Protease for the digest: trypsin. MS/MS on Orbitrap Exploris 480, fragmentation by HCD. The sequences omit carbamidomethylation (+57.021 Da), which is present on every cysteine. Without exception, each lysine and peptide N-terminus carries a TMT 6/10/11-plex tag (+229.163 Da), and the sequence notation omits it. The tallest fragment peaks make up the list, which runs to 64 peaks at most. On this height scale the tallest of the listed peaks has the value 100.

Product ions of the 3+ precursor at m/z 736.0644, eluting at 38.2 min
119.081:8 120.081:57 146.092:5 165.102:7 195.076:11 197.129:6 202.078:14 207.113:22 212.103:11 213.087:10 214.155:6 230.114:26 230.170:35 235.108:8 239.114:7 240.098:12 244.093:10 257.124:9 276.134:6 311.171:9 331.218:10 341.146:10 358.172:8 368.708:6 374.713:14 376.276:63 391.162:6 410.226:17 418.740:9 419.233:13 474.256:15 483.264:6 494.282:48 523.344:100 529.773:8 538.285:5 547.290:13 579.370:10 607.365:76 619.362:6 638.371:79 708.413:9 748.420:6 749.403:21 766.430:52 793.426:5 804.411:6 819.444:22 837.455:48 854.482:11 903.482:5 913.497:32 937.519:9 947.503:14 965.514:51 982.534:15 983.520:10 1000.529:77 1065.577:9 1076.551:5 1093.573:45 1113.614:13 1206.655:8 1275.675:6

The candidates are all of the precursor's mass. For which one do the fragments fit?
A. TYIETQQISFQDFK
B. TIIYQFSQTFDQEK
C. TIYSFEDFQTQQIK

Choice A (TYIETQQISFQDFK). In terms of matched b and y ions, the counts are 14 for A, 2 for B and 3 for C.

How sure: very strong
Fragment ions:
| m/z | ion |
|---|---|
| 120.081 | Imm-F |
| 207.113 | internal SF-CO |
| 212.103 | internal TQ-H2O |
| 230.114 | internal TQ |
| 230.170 | whole tag |
| 235.108 | internal SF |
| 244.093 | internal QD |
| 257.124 | internal QQ |
| 276.134 | internal FQ |
| 331.218 | b1 |
| 358.172 | internal TQQ |
| 374.713 | y4-H2O 2+ |
| 376.276 | y1 |
| 391.162 | internal FQD |
| 494.282 | b2 |
| 523.344 | y2 |
| 579.370 | a3 |
| 607.365 | b3 |
| 638.371 | y3 |
| 748.420 | y4-H2O |
| 749.403 | y4-NH3 |
| 766.430 | y4 |
| 819.444 | b5-H2O |
| 837.455 | b5 |
| 913.497 | y5 |
| 937.519 | a6 |
| 947.503 | b6-H2O |
| 965.514 | b6 |
| 1000.529 | y6 |
| 1065.577 | a7 |
| 1076.551 | b7-NH3 |
| 1093.573 | b7 |
| 1113.614 | y7 |
| 1206.655 | b8 |
| 1275.675 | b9-H2O |